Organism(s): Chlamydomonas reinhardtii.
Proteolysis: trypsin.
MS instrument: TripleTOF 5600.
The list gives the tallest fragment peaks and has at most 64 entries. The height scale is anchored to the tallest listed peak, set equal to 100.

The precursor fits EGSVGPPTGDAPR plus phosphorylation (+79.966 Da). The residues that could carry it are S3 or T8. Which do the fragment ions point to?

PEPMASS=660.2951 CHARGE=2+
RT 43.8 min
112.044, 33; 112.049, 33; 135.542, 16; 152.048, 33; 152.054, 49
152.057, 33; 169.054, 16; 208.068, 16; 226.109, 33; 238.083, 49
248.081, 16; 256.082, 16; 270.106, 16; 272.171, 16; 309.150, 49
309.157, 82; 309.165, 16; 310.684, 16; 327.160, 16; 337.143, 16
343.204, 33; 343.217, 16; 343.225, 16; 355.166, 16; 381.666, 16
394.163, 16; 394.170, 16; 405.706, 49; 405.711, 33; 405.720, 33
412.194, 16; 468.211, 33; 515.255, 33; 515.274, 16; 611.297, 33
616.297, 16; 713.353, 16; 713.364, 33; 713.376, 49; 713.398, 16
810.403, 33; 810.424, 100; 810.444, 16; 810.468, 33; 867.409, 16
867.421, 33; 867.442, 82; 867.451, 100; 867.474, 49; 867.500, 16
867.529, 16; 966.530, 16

Fits S3, not T8: y8++ at 405.711, y8+ at 810.403 and y9+ at 867.442. The modification is located at S3, i.e. EGS[Phospho]VGPPTGDAPR.

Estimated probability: 99%
Fragment ions: 272.17: y2+, 343.20: y3+, 355.17: b4-H3PO4+, 405.71: y8++, 515.26: y5+, 611.30: precursor-H3PO4++, 616.30: y6+, 713.35: y7+, 810.40: y8+, 867.44: y9+